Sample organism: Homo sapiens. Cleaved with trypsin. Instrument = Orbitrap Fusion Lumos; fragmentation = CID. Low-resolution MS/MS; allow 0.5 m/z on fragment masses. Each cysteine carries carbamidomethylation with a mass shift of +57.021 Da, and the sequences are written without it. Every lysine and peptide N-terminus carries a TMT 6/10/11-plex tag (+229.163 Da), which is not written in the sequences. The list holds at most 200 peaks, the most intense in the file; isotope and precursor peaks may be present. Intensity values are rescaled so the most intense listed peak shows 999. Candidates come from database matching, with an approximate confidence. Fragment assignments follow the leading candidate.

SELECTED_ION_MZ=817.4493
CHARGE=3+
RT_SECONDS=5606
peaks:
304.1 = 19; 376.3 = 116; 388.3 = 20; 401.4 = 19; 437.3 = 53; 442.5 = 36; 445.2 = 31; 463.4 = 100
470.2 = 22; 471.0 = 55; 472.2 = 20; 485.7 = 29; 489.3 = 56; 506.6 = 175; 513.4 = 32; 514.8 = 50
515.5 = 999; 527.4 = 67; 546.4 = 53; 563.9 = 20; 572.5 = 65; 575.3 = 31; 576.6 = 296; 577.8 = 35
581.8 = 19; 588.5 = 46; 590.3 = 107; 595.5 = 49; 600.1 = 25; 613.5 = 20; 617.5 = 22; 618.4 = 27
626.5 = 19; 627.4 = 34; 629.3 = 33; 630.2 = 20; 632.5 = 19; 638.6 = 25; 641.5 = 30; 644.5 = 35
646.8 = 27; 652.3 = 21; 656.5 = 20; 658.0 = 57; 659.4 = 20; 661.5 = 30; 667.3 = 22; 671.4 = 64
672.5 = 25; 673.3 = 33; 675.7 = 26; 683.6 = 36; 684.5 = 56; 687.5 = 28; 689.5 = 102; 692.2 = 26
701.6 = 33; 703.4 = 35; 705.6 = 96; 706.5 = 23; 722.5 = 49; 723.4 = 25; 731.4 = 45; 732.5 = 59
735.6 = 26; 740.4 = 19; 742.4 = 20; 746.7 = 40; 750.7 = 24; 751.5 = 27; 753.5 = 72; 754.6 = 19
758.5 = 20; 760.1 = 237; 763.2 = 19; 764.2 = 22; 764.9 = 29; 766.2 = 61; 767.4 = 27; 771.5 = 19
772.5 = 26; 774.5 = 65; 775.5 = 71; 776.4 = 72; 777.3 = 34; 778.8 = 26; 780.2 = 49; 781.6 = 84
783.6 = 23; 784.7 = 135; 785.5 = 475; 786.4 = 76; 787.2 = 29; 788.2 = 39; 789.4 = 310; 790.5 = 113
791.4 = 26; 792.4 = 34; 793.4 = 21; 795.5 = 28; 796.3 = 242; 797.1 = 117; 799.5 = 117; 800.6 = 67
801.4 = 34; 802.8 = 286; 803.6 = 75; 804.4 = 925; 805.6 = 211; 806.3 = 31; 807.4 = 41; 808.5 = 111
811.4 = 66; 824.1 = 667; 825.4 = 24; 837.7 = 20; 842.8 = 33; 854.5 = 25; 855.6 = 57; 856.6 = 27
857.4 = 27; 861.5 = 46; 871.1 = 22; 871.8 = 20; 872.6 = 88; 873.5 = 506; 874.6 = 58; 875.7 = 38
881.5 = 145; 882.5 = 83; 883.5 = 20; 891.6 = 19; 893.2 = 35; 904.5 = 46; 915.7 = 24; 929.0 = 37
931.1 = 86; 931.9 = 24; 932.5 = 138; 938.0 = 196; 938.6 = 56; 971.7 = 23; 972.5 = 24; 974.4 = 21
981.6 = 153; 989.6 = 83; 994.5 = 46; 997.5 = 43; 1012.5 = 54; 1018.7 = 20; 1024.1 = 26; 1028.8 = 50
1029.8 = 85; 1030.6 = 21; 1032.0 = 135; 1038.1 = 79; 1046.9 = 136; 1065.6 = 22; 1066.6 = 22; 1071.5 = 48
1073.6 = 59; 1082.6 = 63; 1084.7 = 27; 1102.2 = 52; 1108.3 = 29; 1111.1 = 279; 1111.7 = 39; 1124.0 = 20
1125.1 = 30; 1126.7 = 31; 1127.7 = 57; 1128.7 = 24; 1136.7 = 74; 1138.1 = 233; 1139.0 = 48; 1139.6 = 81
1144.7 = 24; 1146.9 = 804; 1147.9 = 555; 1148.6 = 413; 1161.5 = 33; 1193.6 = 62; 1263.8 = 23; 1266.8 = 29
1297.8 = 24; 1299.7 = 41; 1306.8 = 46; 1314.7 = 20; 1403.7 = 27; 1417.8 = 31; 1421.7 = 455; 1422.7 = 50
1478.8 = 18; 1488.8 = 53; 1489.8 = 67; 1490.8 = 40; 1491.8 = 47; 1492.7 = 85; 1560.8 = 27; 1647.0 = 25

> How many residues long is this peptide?
20 residues in total.

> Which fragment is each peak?
515.5 y7(2+) | 804.4 b6 | 824.1 y14(2+) | 873.5 y6 | 1421.7 b13 | 789.4 b14(2+) | 576.6 y3 | 760.1 y12(2+) | 805.6 b6 13C | 938.0 b17(2+) | 981.6 y17(2+) | 881.5 y15(2+) | 932.5 b8 | 1032.0 y18(2+) | 376.3 y1 | 590.3 b4 | 689.5 b5 | 463.4 y2 | 705.6 y4 | 872.6 y15-H2O(2+) | 931.1 y16(2+) | 1029.8 y7 or b19-NH3(2+) | 989.6 b9 | 1136.7 b10 | 671.4 b5-H2O | 1193.6 b11 | 874.6 y6 13C | 855.6 y6-H2O | 489.3 b3 | 1422.7 b13 13C | 1306.8 b12 | 861.5 b7 | 687.5 y4-H2O | 856.6 y6-H2O 13C | 672.5 b5-H2O 13C | 1647.0 y14 | 1144.7 y8 | 706.5 y4 13C | 758.5 y5-H2O | 388.3 b2

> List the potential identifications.
GTTTVDGAGFGIDRPAELSK
Estimated confidence: 0.99
Alternative assignments: none